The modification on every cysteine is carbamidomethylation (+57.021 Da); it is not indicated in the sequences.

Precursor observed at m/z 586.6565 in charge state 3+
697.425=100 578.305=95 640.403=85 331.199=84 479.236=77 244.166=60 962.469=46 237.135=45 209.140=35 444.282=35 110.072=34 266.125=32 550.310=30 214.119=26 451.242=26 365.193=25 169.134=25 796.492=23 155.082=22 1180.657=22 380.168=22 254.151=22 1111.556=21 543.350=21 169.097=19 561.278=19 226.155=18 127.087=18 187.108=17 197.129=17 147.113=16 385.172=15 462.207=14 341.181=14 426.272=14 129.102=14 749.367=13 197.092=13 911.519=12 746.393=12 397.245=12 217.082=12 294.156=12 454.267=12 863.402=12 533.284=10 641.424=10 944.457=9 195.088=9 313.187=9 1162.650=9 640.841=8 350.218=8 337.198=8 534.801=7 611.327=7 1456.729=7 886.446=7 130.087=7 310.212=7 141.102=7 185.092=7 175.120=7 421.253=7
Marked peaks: 147.11 -> y1 +K; 244.17 -> y2 +P; 331.20 -> y3 +S; 444.28 -> y4 +I; 543.35 -> y5 +V; 640.40 -> y6 +P; 697.43 -> y7 +G; 796.49 -> y8 +V; 911.52 -> y9 +D; 1180.66 -> y12 +PAT; 214.12 -> b2 +VN; 479.24 -> b5 +AGH; 578.31 -> b6 +V; 746.39 -> b8 +PA; 962.47 -> b10 +TD; 129.10 -> y1-18; 130.09 -> y1-17; 226.16 -> y2-18; 313.19 -> y3-18; 426.27 -> y4-18; 1162.65 -> y12-18; 197.09 -> b2-17; 462.21 -> b5-17; 561.28 -> b6-17; 944.46 -> b10-18; 451.24 -> a5; 550.31 -> a6; 127.09 -> int(GP-28); 141.10 -> int(PA-28); 155.08 -> int(GP); 169.10 -> int(PA); 169.13 -> int(VP-28); 185.09 -> int(SP); 195.09 -> int(GH); 197.13 -> int(VP); 209.14 -> int(HV-28); 217.08 -> int(TD); 237.14 -> int(HV); 254.15 -> int(VGP); 266.13 -> int(AGH); 294.16 -> int(GHV); 310.21 -> int(PVI); 365.19 -> int(AGHV); 380.17 -> int(NAGH); 385.17 -> int(PATD); 397.25 -> int(PVIS); 110.07 -> immonium H
Proposed sequence: VNAGHVPATDVGPVISPK (confidence 99%)
PTMs: none
Error: +0.3 ppm
Intensity explained: 88%
Bond coverage: 13 of 17
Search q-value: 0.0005
Measured neutral mass: 1756.948 Da
Order taken from the database: V1-N2, A3-H5, P7-A8

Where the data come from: The study covers Spodoptera frugiperda and Trichoplusia ni. Sample details: strain: Sf21; material: cells; extract: tryptic peptides, high pH reversed-phase prefractionated; method: MaxQuant Andromeda peak list, HCD FTMS. Protease used: trypsin. The peak lists were processed by MaxQuant, which moves fragments of known charge to their 1+ m/z.